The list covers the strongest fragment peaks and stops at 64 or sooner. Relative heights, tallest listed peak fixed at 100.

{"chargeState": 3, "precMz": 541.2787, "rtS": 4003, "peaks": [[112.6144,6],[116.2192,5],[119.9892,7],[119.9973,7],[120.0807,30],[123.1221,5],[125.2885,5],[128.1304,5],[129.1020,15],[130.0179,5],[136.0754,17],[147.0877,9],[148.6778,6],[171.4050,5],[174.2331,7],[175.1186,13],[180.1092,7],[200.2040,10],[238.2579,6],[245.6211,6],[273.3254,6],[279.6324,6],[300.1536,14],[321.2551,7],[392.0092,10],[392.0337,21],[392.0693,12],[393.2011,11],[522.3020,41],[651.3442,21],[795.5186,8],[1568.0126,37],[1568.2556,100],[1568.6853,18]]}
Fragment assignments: 175.1186 y1, 522.3020 y4, 651.3442 y5, 300.1536 b3, 136.0754 immonium Y
Proposed peptide: LADLIEMNAEYIAR [probable]
Molecular formula: C71H116N18O23S | Monoisotopic mass: 1620.8181 Da | Explained intensity: 22% | Backbone bonds with an ion: 4 of 13 | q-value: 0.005 | Observed mass: 1620.814 Da | Stretches of unproven order: L1-D3, L4-A9, Y11-A13

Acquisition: This one is from Schistosoma mansoni. Conditions of this sample: material: esophageal fragment of adult worm; time: adult, 45 days after mouse infection. Peptides were generated by digestion with trypsin. Spectra were acquired on Q Exactive HF.